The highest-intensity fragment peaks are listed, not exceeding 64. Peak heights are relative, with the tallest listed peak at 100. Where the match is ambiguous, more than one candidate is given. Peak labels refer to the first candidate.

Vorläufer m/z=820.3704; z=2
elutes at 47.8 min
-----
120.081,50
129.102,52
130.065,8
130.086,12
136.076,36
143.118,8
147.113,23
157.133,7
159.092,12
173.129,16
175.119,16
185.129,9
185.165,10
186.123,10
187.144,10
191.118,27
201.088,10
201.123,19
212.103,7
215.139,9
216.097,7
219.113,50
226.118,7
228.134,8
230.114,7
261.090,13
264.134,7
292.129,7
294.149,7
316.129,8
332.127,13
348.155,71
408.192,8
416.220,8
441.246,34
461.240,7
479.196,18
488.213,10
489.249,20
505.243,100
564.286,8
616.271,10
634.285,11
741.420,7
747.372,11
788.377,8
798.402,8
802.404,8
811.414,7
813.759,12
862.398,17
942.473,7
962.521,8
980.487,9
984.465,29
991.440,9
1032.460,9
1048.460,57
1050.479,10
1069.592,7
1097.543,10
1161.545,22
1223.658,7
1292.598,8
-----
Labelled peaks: Imm-F (120.081), y1-H2O (129.102), y1-NH3 (130.086), y1 (147.113), a2 (191.118), int AE (201.088), int PN (212.103), b2 (219.113), int EM (261.090), y2 (294.149), int AEM (332.127), b3 (348.155), y3 (408.192), y4-CH4SO (441.246), b4 (479.196), y4-NH3 (488.213), y4 (505.243), y5-H2O (616.271), y5 (634.285), y6 (747.372), precursor-CH4SO++ (788.377), y7-CH4SO (798.402), y7 (862.398), y9-CH4SO (984.465), y8 (991.440), y9 (1048.460), y10-CH4SO (1097.543), y10 (1161.545)
Sequences that fit:
1. FAEMLGEDLEPNM(ox)K, 99%
PTMs: oxidation on M13
Chemical formula: C70H110N16O25S2
Calculated mass: 1638.7269 Da
Precursor mass error: -0.4 ppm
Share of listed intensity explained: 66%
Bond coverage: 12 of 13
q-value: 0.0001
Neutral mass: 1638.726 Da

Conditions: Proteins were proteolysed with trypsin.